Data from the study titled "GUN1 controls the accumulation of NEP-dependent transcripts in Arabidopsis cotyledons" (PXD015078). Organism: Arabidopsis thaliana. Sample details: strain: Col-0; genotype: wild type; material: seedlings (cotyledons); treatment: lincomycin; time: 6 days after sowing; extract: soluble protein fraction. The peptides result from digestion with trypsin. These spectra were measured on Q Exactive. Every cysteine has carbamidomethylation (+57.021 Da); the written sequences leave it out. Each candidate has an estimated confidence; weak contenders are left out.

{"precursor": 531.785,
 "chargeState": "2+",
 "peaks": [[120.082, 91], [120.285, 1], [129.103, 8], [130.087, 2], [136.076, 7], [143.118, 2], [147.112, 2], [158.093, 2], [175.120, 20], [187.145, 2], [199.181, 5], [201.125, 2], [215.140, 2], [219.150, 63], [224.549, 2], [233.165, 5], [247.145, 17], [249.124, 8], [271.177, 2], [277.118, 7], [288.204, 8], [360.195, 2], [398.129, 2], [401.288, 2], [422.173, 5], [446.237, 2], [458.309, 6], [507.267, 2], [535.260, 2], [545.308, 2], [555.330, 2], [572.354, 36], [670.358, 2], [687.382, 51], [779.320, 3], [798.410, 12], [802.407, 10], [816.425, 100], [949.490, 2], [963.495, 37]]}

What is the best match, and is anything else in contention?
VFEDNGLIR (confidence 0.99)

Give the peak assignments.
immonium F 120.082
y(1)-NH3 158.093
y(1) 175.120
a(2) 219.150
b(2) 247.145
internal FE-CO 249.124
y(2)-NH3 271.177
internal FE 277.118
y(2) 288.204
y(3) 401.288
y(4) 458.309
y(5)-NH3 555.330
y(5) 572.354
y(6)-NH3 670.358
y(6) 687.382
y(7)-H2O 798.410
y(7) 816.425
y(8) 963.495

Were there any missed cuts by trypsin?
None present.

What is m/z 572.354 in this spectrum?
What appears at m/z 572.354 is y(5), namely the last 5 residues (NGLIR), charge 1+.

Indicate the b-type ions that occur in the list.
b2.